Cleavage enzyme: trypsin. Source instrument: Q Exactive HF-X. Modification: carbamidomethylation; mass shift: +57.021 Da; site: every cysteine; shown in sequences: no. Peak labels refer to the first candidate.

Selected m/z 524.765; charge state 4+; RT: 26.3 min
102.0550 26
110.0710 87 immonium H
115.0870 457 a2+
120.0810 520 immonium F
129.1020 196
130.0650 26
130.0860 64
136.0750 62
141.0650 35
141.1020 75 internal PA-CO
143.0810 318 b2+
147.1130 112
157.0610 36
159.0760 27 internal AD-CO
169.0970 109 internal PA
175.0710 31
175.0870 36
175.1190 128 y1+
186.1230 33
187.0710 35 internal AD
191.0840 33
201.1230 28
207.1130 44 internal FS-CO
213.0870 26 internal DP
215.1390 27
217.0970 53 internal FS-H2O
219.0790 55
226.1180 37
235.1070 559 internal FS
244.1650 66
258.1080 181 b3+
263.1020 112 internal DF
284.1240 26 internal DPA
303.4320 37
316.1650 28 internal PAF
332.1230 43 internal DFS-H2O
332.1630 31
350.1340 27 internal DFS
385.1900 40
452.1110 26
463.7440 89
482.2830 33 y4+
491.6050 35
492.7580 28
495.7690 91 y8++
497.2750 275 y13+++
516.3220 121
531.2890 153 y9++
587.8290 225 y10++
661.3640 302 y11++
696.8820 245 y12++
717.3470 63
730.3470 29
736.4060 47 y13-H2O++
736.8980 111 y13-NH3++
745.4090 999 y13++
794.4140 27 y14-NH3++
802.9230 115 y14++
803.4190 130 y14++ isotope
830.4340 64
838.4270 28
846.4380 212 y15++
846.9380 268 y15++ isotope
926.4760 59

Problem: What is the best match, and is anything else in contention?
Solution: AADFSDPAFLAHTNRHVAR [near certain]

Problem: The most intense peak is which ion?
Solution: At m/z 745.4090 the ion is y13++, which denotes the last 13 residues (PAFLAHTNRHVAR), charge 2+.